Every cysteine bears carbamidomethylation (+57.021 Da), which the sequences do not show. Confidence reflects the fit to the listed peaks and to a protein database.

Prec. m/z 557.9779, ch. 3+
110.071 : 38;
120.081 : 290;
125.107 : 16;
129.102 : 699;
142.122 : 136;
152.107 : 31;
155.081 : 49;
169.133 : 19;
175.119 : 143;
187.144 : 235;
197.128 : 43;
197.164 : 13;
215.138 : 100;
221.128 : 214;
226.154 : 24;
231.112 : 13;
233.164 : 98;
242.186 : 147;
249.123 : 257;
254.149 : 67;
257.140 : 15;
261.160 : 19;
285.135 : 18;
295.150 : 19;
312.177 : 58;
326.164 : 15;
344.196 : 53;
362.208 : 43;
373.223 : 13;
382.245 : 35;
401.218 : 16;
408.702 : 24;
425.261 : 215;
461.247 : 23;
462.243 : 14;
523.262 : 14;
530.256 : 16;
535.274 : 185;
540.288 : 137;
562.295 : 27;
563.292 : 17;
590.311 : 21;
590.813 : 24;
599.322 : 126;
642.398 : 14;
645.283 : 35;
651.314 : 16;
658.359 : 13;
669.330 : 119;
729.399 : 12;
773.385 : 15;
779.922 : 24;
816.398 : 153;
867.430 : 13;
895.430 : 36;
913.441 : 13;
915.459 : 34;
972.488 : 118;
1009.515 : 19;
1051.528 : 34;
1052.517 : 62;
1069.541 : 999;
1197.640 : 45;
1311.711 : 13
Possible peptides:
* ITFLKPGVFEDLHR: almost certain, 99%
Calculated monoisotopic mass: 1670.9144 Da
Bond coverage: 13 of 13
Precursor neutral mass: 1670.912 Da
Peak assignments:
175.119,y1
312.177,y2
425.261,y3
540.288,y4
669.330,y5
816.398,y6
408.702,y6^2
915.459,y7
972.488,y8
1069.541,y9
535.274,y9^2
1197.640,y10
599.322,y10^2
729.399,y12^2
779.922,y13^2
215.138,b2
362.208,b3
295.150,y2-NH3
523.262,y4-NH3
651.314,y5-H2O
326.164,y5-H2O^2
1051.528,y9-H2O
1052.517,y9-NH3
590.311,y10-H2O^2
590.813,y10-NH3^2
197.128,b2-H2O
344.196,b3-H2O
187.144,a2
155.081,int. PG
221.128,int. TF-CO
226.154,int. KP
231.112,int. TF-H2O
233.164,int. FL-CO
242.186,int. LK
249.123,int. TF
254.149,int. PGV
261.160,int. FL
382.245,int. KPGV
401.218,int. PGVF
645.283,int. PGVFED
110.071,imm H
120.081,imm F

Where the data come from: Recorded for this sample: run type: standard. Fragmentation = HCD. The peptides are synthetic standards.